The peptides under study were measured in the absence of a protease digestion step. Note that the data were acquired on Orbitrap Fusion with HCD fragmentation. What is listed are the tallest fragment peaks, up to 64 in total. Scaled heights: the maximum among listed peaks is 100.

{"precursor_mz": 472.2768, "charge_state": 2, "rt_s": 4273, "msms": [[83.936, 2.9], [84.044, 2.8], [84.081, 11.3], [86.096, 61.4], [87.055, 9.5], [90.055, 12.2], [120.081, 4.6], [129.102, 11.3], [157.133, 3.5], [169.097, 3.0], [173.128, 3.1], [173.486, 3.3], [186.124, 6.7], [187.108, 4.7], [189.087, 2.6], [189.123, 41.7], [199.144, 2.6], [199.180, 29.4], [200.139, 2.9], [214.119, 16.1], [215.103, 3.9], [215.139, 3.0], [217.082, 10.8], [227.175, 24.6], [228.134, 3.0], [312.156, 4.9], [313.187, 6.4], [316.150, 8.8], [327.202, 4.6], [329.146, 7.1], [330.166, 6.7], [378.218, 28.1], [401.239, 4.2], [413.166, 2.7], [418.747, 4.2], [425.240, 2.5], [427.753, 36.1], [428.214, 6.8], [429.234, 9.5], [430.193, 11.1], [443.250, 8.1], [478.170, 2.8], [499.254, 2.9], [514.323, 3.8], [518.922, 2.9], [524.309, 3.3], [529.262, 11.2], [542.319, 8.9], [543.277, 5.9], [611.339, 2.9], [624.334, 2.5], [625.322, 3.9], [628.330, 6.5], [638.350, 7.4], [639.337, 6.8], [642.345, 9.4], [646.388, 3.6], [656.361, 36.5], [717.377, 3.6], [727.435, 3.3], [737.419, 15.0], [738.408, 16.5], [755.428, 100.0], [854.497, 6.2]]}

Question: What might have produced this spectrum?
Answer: ILTDVNVVA
Probability: 0.99

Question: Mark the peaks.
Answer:
755.428 b7+
86.096 Imm-L/I
189.123 y2+
656.361 b6+
199.180 a2+
227.175 b2+
738.408 b7-NH3+
214.119 internal-VN
737.419 b7-H2O+
90.055 y1+
430.193 internal-TDVN
217.082 internal-TD
429.234 internal-LTDV
87.055 Imm-N
542.319 b5+
316.150 internal-TDV
443.250 b4+
638.350 b6-H2O+
329.146 internal-DVN
639.337 b6-NH3+
428.214 internal-DVNV
186.124 internal-VN-CO
330.166 internal-LTD
313.187 internal-VNV
854.497 b8+
312.156 internal-LTD-H2O
187.108 internal-DV-CO
215.103 internal-DV
514.323 a5+
717.377 y7+
524.309 b5-H2O+
727.435 a7+
215.139 internal-LT
199.144 internal-VV
189.087 internal-TD-CO
425.240 b4-H2O+

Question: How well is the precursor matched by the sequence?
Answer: Theoretical m/z = 472.2766, thus error = +0.5 ppm.

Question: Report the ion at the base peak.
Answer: The ion at m/z 755.428 is b7+, corresponding to the first 7 residues (ILTDVNV), charge 1+.